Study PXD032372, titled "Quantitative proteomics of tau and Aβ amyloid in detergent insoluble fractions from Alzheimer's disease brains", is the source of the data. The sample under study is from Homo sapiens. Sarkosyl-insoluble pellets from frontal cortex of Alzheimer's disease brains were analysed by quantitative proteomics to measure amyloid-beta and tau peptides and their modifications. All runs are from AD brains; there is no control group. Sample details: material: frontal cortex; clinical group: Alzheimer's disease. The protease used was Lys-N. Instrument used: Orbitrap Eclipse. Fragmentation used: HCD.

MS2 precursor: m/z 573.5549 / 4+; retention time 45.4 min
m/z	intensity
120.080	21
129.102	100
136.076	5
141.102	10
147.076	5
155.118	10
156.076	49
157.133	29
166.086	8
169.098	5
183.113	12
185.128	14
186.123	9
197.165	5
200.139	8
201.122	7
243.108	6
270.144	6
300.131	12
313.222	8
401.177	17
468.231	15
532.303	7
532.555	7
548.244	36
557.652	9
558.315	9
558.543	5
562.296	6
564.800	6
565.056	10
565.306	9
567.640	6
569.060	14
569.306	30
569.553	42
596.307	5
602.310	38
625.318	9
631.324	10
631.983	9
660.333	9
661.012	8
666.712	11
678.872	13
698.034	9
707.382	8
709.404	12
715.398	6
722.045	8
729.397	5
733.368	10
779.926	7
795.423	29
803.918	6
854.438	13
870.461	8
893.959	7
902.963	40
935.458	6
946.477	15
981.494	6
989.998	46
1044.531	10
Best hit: KAISSPTVSRLTDTTK[Carbamidomethyl]FTGSH (0.90)
Modifications: carbamidomethylation on K16
Monoisotopic mass: 2290.1917 Da
Precursor error: -0.5 ppm
Intensity explained: 61%
Bond coverage: 14 of 20
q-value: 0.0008
Protein: Tubulin polymerization-promoting protein (TPPP, O94811)
Residues: 156-176
Fragment ions: 156.076 (y1), 989.998 (y18++), 569.553 (precursor-NH3++++ isotope), 902.963 (y16++), 602.310 (y16+++), 548.244 (y5), 569.306 (precursor-NH3++++), 157.133 (int AI-CO), 120.080 (immonium F), 401.177 (y4), 946.477 (y17++), 468.231 (y8++), 569.060 (precursor-H2O++++), 185.128 (int AI), 854.438 (y15++), 678.872 (b13++), 183.113 (b2-NH3), 300.131 (y3), 631.324 (y17+++), 733.368 (y6), 698.034 (y19+++), 660.333 (y18+++), 200.139 (b2), 313.222 (b3), 893.959 (y16-H2O++), 201.122 (int IS), 779.926 (b15++), 803.918 (y14++), 243.108 (y2), 981.494 (y18-NH3++), 935.458 (y8), 729.397 (b14++)